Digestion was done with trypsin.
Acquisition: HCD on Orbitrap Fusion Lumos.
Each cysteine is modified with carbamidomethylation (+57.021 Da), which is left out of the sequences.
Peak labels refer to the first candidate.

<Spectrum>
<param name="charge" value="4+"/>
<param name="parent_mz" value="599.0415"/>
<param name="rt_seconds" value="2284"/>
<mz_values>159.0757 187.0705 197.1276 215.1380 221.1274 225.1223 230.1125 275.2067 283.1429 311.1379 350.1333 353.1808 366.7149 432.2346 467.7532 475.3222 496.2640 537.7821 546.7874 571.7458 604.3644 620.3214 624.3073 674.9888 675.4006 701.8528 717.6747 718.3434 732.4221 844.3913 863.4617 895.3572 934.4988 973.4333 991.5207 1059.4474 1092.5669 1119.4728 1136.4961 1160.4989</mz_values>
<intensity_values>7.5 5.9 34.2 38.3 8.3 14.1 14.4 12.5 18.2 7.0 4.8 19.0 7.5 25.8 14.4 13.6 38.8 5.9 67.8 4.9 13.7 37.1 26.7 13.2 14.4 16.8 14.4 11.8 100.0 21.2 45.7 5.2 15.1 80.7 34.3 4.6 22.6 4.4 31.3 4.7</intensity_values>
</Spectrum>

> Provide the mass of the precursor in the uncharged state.
(m/z − 1.00728) × 4 = 2392.137 Da.

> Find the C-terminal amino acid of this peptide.
Lysine (K)

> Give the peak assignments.
275.21,y2
475.32,y4
604.36,y5
675.40,y6
732.42,y7
366.71,y7++
863.46,y8
432.23,y8++
934.50,y9
467.75,y9++
991.52,y10
496.26,y10++
1092.57,y11
546.79,y11++
620.32,y12++
701.85,y13++
674.99,y18+++
717.67,y19+++
537.78,y11-H2O++
225.12,b2-H2O
353.18,b3-H2O
624.31,b5-H2O
844.39,b7-H2O
973.43,b8-H2O
1136.50,b9-H2O
215.14,a2
159.08,int. TG
187.07,int. GE
230.11,int. TGA
283.14,int. YF-CO
311.14,int. YF
350.13,int. YGE

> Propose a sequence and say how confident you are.
ELQDRYGEYFTGAMGAESIKK
Estimated confidence: secure, 99%

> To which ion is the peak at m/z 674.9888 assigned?
Peak at m/z 674.9888, assigned y18+++: the last 18 residues (DRYGEYFTGAMGAESIKK), charge 3+.

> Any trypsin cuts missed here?
2 left uncut: after R5 and K20.